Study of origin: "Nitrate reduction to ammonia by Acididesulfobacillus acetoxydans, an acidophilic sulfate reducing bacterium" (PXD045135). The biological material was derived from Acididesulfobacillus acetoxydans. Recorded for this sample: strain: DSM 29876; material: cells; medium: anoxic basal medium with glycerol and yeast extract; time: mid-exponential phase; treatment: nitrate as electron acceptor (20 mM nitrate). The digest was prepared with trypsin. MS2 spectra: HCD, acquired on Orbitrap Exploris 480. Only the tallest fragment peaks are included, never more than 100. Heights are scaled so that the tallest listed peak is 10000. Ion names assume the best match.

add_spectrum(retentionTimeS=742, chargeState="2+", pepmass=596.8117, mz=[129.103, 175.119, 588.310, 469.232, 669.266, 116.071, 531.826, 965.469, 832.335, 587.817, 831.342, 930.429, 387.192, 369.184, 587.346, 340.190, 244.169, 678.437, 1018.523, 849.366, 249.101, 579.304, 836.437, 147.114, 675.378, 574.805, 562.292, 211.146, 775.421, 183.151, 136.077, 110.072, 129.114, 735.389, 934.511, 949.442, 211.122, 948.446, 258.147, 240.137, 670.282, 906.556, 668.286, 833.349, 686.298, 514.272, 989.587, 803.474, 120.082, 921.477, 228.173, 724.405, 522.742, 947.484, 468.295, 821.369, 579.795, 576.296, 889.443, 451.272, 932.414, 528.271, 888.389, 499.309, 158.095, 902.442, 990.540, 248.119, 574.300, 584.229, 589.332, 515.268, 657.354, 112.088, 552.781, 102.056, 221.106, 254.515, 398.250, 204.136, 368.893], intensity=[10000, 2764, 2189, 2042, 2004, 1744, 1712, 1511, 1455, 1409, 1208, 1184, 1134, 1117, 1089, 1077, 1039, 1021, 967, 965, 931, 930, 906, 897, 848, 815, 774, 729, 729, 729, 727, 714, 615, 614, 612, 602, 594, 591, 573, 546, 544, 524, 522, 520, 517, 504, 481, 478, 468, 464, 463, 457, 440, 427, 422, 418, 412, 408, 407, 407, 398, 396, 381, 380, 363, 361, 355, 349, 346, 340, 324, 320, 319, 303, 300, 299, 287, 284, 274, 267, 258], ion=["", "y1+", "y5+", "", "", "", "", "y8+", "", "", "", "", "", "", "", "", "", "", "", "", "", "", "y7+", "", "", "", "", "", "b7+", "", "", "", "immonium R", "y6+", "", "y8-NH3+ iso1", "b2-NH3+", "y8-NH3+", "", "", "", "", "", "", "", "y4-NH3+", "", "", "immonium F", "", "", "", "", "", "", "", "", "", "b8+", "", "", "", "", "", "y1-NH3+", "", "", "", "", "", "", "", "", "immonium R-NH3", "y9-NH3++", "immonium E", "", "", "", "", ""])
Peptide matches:
* ARETFGLNER [99%]
Modified residues: none
Precursor mass error: +7.7 ppm
Share of listed intensity explained: 20%
Cleavages seen: 7 of 9
Measured neutral mass: 1191.609 Da
Residues the ladder does not order: A1-R2, G6-L7